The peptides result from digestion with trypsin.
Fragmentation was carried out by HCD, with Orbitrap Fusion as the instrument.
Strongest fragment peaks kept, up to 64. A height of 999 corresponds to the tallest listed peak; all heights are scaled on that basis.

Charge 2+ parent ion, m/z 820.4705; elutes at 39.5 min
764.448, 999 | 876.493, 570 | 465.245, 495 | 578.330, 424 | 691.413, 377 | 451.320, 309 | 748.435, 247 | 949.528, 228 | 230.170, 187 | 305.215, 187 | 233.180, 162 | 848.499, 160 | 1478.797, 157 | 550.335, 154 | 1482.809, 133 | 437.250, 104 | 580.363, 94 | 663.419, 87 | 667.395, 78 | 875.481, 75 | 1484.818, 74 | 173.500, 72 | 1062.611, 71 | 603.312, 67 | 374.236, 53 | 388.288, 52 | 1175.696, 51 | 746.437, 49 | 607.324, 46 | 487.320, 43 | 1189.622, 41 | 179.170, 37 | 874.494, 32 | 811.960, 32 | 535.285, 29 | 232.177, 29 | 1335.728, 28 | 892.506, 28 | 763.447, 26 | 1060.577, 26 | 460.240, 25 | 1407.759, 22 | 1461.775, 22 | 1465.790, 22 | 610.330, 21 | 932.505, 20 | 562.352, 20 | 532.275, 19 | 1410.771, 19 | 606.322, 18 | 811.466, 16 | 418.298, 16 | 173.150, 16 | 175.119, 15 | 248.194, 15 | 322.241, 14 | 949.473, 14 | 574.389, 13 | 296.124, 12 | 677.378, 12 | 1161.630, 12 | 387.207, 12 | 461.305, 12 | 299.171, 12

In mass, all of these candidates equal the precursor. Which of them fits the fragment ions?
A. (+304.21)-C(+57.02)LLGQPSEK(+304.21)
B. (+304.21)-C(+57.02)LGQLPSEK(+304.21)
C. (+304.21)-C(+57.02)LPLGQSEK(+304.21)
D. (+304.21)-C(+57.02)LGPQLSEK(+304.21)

Candidate A.

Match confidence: 99%
Fragment ions:
299.171 internal LGQ
305.215 cleaved tag
437.250 a_1
451.320 y_1
465.245 b_1
550.335 a_2
562.352 y_2-18
578.330 b_2
580.363 y_2
663.419 a_3
667.395 y_3
691.413 b_3
746.437 y_4-18
748.435 b_4
764.448 y_4
811.466 p-18^2
811.960 p-17^2
848.499 a_5
874.494 y_5-18
875.481 y_5-17
876.493 b_5
892.506 y_5
932.505 y_6-17
949.528 y_6
1060.577 b_7
1062.611 y_7
1161.630 a_8
1175.696 y_8
1189.622 b_8